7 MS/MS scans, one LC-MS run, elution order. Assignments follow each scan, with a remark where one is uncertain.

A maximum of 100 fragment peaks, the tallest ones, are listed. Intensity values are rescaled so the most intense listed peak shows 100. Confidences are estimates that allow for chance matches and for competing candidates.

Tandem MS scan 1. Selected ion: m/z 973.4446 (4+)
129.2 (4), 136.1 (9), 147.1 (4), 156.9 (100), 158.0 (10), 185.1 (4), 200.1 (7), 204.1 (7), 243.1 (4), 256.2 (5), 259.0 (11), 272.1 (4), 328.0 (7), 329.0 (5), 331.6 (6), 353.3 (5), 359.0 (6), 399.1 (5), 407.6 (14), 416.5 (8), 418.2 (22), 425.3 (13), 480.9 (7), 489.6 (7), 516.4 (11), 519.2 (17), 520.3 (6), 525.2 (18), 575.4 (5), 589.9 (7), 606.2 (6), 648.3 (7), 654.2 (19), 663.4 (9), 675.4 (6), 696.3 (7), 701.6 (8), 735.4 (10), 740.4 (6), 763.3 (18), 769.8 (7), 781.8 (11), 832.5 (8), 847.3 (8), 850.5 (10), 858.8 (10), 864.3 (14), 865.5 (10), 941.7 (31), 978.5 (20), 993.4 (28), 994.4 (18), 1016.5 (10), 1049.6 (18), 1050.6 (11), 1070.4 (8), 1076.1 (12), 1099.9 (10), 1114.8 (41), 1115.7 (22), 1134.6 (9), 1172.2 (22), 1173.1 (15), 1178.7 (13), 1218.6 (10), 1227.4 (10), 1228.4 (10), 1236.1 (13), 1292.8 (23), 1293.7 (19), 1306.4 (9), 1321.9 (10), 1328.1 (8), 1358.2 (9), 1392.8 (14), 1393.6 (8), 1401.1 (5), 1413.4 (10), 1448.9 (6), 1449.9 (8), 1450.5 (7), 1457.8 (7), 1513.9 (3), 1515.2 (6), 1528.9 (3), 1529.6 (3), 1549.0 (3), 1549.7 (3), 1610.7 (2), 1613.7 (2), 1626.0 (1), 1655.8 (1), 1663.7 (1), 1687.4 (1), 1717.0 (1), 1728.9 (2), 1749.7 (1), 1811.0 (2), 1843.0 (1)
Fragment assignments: 136.1 -> immonium Y, 147.1 -> y1, 256.2 -> b2, 331.6 -> b6^2+, 418.2 -> y4, 519.2 -> y5, 520.3 -> y5 isotope, 525.2 -> b10^2+, 648.3 -> y6, 735.4 -> y7 or a7, 763.3 -> b7, 781.8 -> y21^3+, 847.3 -> y8-NH3, 850.5 -> b8, 864.3 -> y8, 941.7 -> y25-H2O^3+, 978.5 -> b9, 993.4 -> y9, 994.4 -> y9 isotope, 1049.6 -> b10, 1050.6 -> b10 isotope, 1099.9 -> b20^2+, 1114.8 -> y20^2+, 1172.2 -> y21^2+, 1178.7 -> y32^3+, 1236.1 -> y22^2+, 1292.8 -> y23^2+, 1392.8 -> b25^2+, 1513.9 -> b27^2+
Hits:
- RVTFSATSQAQELQDPSQHSYYDSGLEESETPSSK isolated at M+1 [80%]
- RVTFSATSQAQ[Deamidated]ELQDPSQHSYYDSGLEESETPSSK [10%]
The 1 Da shift has two readings: isotope or deamidation.

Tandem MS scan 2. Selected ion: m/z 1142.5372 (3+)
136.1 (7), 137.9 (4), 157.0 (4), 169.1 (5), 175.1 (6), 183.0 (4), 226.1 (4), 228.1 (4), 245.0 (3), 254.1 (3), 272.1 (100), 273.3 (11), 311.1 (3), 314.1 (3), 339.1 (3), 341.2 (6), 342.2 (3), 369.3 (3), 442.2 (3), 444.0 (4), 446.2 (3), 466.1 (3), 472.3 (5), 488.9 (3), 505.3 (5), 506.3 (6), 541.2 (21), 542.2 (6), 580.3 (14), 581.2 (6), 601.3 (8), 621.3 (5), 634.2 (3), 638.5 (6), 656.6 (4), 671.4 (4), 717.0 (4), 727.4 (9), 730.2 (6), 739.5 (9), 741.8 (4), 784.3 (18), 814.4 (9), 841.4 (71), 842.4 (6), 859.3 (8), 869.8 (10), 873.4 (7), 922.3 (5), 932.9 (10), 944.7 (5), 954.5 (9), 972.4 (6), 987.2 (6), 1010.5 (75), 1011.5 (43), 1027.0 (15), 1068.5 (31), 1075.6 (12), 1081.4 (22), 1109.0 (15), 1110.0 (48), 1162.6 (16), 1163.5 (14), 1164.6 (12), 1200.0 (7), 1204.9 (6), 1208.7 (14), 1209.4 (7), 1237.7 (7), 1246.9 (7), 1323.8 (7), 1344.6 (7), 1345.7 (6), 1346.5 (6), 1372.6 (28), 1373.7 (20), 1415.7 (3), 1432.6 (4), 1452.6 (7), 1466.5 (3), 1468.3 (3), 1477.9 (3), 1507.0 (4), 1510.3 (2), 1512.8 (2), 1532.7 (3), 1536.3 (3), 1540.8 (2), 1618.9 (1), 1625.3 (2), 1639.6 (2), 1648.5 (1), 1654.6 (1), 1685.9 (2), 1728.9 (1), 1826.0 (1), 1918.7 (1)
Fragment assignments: 175.1 -> y1, 228.1 -> b3-H2O, 272.1 -> y2, 341.2 -> b4-H2O, 541.2 -> y5, 542.2 -> y5 isotope, 784.3 -> b8-H2O, 814.4 -> y8, 873.4 -> b9, 922.3 -> b18^2+, 1010.5 -> y10, 1011.5 -> y10 isotope, 1027.0 -> y19^2+, 1075.6 -> b11, 1081.4 -> y11, 1162.6 -> b12, 1163.5 -> b12 isotope, 1372.6 -> b14, 1373.7 -> b14 isotope
Hits:
- GSTLREGTAMASPLPQDMEEELAPVGSEPGDPR isolated at M+1 [90%]
Mods: none; Bond coverage: 11 of 32; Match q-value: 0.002

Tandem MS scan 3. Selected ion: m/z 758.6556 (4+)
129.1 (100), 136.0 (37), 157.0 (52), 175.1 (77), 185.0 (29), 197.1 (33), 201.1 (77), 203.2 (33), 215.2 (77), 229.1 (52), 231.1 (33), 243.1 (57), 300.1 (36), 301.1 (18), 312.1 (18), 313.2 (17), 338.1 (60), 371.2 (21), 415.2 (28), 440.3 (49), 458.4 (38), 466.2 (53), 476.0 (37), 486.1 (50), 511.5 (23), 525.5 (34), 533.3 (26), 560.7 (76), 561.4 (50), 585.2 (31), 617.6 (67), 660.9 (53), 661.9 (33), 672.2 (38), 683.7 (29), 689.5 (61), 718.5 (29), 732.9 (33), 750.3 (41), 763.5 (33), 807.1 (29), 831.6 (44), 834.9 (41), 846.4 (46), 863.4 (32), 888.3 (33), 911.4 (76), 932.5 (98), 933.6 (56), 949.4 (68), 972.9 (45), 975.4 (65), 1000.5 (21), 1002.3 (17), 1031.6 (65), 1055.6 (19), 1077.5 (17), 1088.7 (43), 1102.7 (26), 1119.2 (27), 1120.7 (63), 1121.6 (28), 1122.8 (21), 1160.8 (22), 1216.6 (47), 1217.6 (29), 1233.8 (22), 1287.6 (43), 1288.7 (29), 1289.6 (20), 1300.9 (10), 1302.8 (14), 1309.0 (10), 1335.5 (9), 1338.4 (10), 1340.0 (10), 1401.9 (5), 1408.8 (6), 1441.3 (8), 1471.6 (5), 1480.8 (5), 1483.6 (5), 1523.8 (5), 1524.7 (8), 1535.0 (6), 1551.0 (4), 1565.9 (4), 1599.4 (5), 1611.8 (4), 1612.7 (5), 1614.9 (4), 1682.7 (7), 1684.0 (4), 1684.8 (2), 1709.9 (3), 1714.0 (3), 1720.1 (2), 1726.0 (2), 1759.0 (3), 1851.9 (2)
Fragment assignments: 136.0 -> immonium Y, 157.0 -> y1-H2O, 175.1 -> y1, 215.2 -> a2, 243.1 -> b2, 338.1 -> y2, 371.2 -> b3, 440.3 -> b8^2+ or b4-H2O, 466.2 -> y3, 525.5 -> b10^2+, 560.7 -> b11^2+, 617.6 -> b12^2+, 660.9 -> b13^2+, 689.5 -> b14^2+, 732.9 -> b15^2+, 1031.6 -> b10-H2O, 1102.7 -> b11-H2O, 1120.7 -> b11, 1121.6 -> b11 isotope, 1216.6 -> b12-NH3, 1217.6 -> b12-NH3 isotope, 1233.8 -> b12, 1287.6 -> y26^2+, 1302.8 -> b13-H2O, 1338.4 -> b28-H2O^2+, 1709.9 -> a18, 1851.9 -> b20
Hits:
- LEKSPKPVVAAISGSCLGGGLELAIACQYR isolated at M+1 [90%]
- LEKSPKPVVAAISGSCLGGGLELAIACQ[Deamidated]YR [5%]
The 1 Da shift has two readings: isotope or deamidation.
Mods: none; Bond coverage: 13 of 29; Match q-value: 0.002

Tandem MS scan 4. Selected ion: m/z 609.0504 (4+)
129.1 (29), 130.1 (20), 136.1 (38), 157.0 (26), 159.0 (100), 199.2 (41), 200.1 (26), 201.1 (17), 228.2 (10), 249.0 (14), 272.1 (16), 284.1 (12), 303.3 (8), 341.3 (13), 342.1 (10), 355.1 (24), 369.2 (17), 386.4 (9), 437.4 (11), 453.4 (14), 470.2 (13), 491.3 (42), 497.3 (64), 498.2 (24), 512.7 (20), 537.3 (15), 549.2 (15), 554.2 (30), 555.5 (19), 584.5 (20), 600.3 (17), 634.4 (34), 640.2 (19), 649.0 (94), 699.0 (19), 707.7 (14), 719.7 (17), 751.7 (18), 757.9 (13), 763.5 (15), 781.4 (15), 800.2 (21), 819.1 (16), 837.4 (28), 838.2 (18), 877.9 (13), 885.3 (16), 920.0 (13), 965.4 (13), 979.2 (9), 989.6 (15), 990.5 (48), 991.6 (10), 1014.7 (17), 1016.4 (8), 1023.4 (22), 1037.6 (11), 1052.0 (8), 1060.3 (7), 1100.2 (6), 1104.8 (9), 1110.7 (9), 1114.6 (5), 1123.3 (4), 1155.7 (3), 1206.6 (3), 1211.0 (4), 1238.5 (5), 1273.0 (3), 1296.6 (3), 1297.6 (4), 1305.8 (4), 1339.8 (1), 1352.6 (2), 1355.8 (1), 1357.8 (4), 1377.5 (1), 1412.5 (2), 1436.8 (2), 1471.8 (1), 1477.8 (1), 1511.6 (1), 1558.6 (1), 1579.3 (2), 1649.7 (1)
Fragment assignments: 129.1 -> y1-H2O, 159.0 -> immonium W, 303.3 -> y2, 491.3 -> y8^2+, 497.3 -> y4, 498.2 -> y4 isotope, 512.7 -> b9^2+, 554.2 -> b5, 634.4 -> y5, 649.0 -> y10^2+, 699.0 -> y17^3+, 763.5 -> y6-H2O, 781.4 -> y6, 837.4 -> b8, 990.5 -> y16^2+, 1023.4 -> b9, 1110.7 -> y9, 1296.6 -> y10
Hits:
- AHEDTPGEWIWESLFHPPRK isolated at M+1 [98%]
Mods: none; Bond coverage: 12 of 19; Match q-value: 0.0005

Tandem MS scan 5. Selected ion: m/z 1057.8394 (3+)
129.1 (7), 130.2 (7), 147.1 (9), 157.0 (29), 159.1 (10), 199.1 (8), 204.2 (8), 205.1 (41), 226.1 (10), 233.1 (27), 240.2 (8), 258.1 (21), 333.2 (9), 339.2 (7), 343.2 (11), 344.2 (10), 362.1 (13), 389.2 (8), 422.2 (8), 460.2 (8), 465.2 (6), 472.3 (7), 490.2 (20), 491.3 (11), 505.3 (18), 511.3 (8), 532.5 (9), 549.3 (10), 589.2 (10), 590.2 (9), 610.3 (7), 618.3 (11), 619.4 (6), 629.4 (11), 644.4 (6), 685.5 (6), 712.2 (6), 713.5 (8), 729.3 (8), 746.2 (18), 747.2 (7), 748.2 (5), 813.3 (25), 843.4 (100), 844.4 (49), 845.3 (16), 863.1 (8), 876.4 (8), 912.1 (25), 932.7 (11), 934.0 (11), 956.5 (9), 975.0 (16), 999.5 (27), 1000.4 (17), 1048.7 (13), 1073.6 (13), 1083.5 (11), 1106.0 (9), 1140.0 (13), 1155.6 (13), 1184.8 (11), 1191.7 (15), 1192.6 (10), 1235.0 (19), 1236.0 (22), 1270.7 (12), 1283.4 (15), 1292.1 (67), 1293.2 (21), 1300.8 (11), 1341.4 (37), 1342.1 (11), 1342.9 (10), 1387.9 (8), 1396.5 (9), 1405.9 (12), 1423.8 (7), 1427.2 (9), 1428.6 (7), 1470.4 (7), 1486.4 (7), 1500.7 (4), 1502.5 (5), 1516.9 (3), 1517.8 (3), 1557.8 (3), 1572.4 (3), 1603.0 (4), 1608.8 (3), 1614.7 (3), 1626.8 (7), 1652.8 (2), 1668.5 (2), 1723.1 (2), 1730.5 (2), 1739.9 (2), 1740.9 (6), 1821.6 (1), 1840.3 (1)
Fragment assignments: 129.1 -> y1-H2O, 147.1 -> y1, 205.1 -> a2, 233.1 -> b2, 333.2 -> y3, 362.1 -> b3, 422.2 -> y8^2+, 472.3 -> b4-H2O, 490.2 -> b4, 505.3 -> y5, 589.2 -> b5, 618.3 -> y6, 619.4 -> y6 isotope, 729.3 -> y7-NH3, 746.2 -> y7, 747.2 -> y7 isotope, 843.4 -> y8, 844.4 -> y8 isotope, 956.5 -> y9, 1140.0 -> y21^2+, 1191.7 -> y22^2+, 1235.0 -> y23^2+, 1292.1 -> y24^2+, 1341.4 -> y25^2+, 1405.9 -> y26^2+, 1470.4 -> y27^2+, 1500.7 -> y14
Hits:
- TMEQVNSCTALQHLDLSDNN[Deamidated]IPQIGDVSK [35%]
- TMEQVNSCTALQHLDLSDN[Deamidated]NIPQIGDVSK [30%]
- TMEQVNSCTALQ[Deamidated]HLDLSDNNIPQIGDVSK [25%]
Too few site-determining ions to place the modification firmly.

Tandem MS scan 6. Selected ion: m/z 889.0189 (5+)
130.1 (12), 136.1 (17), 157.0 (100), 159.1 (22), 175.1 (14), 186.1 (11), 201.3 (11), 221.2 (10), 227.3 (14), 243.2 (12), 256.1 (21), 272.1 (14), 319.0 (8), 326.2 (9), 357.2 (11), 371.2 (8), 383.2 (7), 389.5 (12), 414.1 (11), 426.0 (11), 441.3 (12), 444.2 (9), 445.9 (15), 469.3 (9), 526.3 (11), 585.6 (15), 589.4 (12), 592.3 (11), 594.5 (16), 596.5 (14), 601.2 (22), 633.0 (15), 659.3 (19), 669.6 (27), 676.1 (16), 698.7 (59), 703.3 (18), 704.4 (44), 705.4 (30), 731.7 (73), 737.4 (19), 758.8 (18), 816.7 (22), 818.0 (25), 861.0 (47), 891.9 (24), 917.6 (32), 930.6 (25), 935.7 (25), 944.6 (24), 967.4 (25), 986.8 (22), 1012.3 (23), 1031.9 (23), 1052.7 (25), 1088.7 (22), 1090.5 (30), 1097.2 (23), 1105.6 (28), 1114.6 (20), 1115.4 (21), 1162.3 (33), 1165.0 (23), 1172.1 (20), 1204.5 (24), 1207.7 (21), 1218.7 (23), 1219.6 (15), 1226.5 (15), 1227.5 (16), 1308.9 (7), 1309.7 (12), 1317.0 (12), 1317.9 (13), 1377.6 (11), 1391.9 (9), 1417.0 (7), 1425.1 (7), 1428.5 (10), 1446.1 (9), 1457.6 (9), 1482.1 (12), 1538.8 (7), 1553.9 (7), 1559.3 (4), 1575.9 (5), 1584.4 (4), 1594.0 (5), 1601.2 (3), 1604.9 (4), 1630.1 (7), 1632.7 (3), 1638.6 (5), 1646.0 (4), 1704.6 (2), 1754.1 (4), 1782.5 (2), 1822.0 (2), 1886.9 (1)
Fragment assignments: 157.0 -> y1-H2O, 175.1 -> y1 or a2, 221.2 -> y3^2+, 256.1 -> b3-H2O, 441.3 -> y3, 592.3 -> b11^2+, 659.3 -> y10^2+, 703.3 -> b7-NH3, 704.4 -> b20^3+, 818.0 -> b23^3+, 930.6 -> y15^2+ or b26-H2O^3+, 1012.3 -> b19^2+, 1090.5 -> y8, 1105.6 -> b21^2+, 1162.3 -> b22^2+, 1165.0 -> y19^2+, 1218.7 -> y9, 1219.6 -> y9 isotope, 1226.5 -> b23^2+, 1575.9 -> y27-H2O^2+
Hits:
- DSAMSNNKTPHSSSISHIESVLQQLDDAQVQMEELFHER isolated at M+3 [45%]
- DSAMSNNKTPHSSSISHIESVLQ[Deamidated]QLDDAQVQMEELFHER isolated at M+2 [20%]
- DSAMSNNKTPHSSSISHIESVLQQ[Deamidated]LDDAQVQMEELFHER isolated at M+2 [10%]
- DSAMSN[Deamidated]NKTPHSSSISHIESVLQQLDDAQVQMEELFHER isolated at M+2 [5%]
The 1 Da shift has two readings: isotope or deamidation.

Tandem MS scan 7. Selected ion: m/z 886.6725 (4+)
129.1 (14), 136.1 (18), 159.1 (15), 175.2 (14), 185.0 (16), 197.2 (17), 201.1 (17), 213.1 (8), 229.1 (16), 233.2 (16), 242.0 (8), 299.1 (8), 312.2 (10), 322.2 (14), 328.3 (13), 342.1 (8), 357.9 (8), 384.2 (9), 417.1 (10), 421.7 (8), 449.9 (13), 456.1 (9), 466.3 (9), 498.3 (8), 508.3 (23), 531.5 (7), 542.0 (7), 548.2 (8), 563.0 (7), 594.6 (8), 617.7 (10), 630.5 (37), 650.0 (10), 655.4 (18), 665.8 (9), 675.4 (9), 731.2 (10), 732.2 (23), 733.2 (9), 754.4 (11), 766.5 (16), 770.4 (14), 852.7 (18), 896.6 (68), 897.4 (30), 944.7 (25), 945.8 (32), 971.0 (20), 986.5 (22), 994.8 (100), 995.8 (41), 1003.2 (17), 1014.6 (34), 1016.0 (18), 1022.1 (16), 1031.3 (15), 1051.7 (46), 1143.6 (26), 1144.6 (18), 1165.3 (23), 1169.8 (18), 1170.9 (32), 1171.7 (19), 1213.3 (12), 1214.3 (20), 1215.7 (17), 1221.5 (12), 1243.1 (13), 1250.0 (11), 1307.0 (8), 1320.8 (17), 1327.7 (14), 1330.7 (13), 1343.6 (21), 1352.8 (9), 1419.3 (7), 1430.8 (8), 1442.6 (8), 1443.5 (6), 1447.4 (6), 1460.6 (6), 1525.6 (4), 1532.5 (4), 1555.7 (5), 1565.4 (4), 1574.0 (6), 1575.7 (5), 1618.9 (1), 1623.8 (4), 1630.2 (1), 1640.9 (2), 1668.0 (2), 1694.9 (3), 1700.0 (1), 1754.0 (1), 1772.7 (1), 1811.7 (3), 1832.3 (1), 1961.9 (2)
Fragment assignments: 159.1 -> immonium W, 175.2 -> y1, 233.2 -> a2, 322.2 -> y2, 328.3 -> y4^2+, 508.3 -> y3, 630.5 -> b16^3+, 655.4 -> y4, 732.2 -> b12^2+, 770.4 -> y5, 896.6 -> b15^2+, 994.8 -> b17^2+, 1014.6 -> y7, 1143.6 -> y8, 1144.6 -> y8 isotope, 1165.3 -> b20^2+, 1214.3 -> y9, 1320.8 -> b23-H2O^2+, 1330.7 -> b11-NH3, 1343.6 -> y10, 1442.6 -> y11, 1443.5 -> y11 isotope, 1555.7 -> y12
Hits:
- FIPRHPDELELDVDDPVLVEAEEDDFWFR isolated at M+1 [98%]
Mods: none; Bond coverage: 14 of 28; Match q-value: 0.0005

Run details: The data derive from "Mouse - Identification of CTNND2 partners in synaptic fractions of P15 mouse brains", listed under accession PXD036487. Species of origin: Mus musculus. Brain subcellular fractionation gave CHAPS-solubilised synaptic membranes; co-IP used anti-CTNND2 or IgG cross-linked to protein G magnetic beads; on-bead trypsin/LysC digestion; C18 StageTip desalting; LC-MS/MS on an Orbitrap Fusion. Recorded for this sample: strain: Swiss; material: brain synaptic membrane fraction; time: postnatal day 15. Protease used: trypsin. Instrument and fragmentation method: Orbitrap Fusion, HCD. MS2 resolution: low (0.5 m/z tolerance).